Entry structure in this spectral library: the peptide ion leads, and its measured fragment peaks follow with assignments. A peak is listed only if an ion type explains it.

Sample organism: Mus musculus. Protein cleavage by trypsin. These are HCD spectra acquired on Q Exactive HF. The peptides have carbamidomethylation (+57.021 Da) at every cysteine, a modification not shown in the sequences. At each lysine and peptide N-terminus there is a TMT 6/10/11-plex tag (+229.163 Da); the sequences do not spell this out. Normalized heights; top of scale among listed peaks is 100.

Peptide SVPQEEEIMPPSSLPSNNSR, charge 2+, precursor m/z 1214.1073
175.119	13	y1
226.119	21	int(PQ)
230.170	47	tag ion
241.082	2	int(EE-H2O)
259.092	2	int(EE)
262.151	3	y2
282.145	3	int(PPS)
289.207	19	a1
299.135	3	int(PSN)
317.202	100	b1
355.161	13	int(PQE)
359.168	4	y3-NH3
376.194	3	y3
388.275	41	a2
398.260	9	b2-H2O
416.271	51	b2
482.261	9	int(PPSSL)
484.204	4	int(PQEE)
613.247	10	int(PQEEE)
613.387	2	a4
641.380	6	b4
657.295	9	y6-NH3
674.321	14	y6
726.333	2	int(PQEEEI)
742.429	2	a5
770.424	6	b5
787.405	3	y7
874.437	2	y8
899.469	2	b6
1000.519	3	a7
1001.518	3	a7 M+1
1028.508	16	b7
1138.549	8	y11-NH3
1139.553	9	y11-NH3 M+1
1141.593	9	b8
1155.572	25	y11
1156.579	27	y11 M+1
1272.633	3	b9
1286.613	8	y12
1287.616	10	y12 M+1
1399.692	3	y13
2011.934	2	y18
Match confidence: almost certain

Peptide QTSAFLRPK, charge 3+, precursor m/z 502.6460
120.081	43	immonium F
230.170	100	tag ion
330.234	8	a1
358.228	13	b1
376.275	30	y1
459.277	3	b2
473.328	60	y2
528.299	6	b3-H2O
546.309	15	b3
589.351	3	a4
612.403	10	y3-NH3
617.346	29	b4
736.419	6	a5
764.414	24	b5
1047.651	3	y7
1148.696	3	y8
Match confidence: almost certain

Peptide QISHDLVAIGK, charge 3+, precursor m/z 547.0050
230.171	100	tag ion
358.229	6	b1
376.276	32	y1
405.720	26	b5^2
433.298	31	y2
471.315	10	b2
558.346	28	b3
617.419	13	y4
810.432	8	b5
Match confidence: almost certain

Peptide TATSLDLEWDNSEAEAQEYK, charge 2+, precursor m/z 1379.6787
159.092	7	immonium W
200.103	3	int(AQ)
201.087	4	int(EA)
201.123	4	int(SL)
229.118	3	int(LD)
230.170	100	tag ion
303.222	13	a1
316.150	5	int(SLD)
329.145	3	int(EAQ)
331.217	37	b1
358.160	2	int(DLE)
374.259	10	a2
376.275	41	y1
384.244	4	b2-H2O
402.254	34	b2
475.307	9	a3
485.292	5	b3-H2O
503.302	29	b3
539.339	41	y2
562.340	10	a4
572.324	12	b4-H2O
590.335	32	b4
650.372	4	y3-H2O
668.382	20	y3
675.424	9	a5
685.409	5	b5-H2O
703.418	10	b5
779.412	5	y4-NH3
796.441	13	y4
800.435	6	b6-H2O
818.446	88	b6
867.478	23	y5
903.535	3	a7
931.530	15	b7
996.520	6	y6
1032.578	5	a8
1060.573	21	b8
1067.557	9	y7
1196.600	3	y8
1246.652	2	b9
1283.633	3	y9
1284.633	3	y9 M+1
1361.678	6	b10
1397.676	5	y10
1398.675	5	y10 M+1
Match confidence: almost certain

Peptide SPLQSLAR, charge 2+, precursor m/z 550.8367
157.109	3	y1-H2O
158.093	27	y1-NH3
175.119	97	y1
183.149	19	int(PL-CO)
198.087	7	int(QS-H2O)
201.124	5	int(SL)
211.144	12	int(PL)
216.098	5	int(QS)
229.130	19	y2-NH3
230.170	100	tag ion
246.156	6	y2
289.207	32	a1
311.171	5	int(LQS-H2O)
317.202	47	b1
329.182	7	int(LQS)
339.203	29	int(PLQ)
342.213	5	y3-NH3
359.240	7	y3
414.255	6	b2
426.235	12	int(PLQS)
446.273	11	y4
499.345	11	a3
527.340	48	b3
557.306	3	y5-NH3
574.330	9	y5
627.403	7	a4
655.398	25	b4
687.416	3	y6
714.434	10	a5
724.419	16	b5-H2O
742.430	33	b5
767.440	8	y7-NH3
784.468	41	y7
827.518	6	a6
855.515	3	b6
Match confidence: almost certain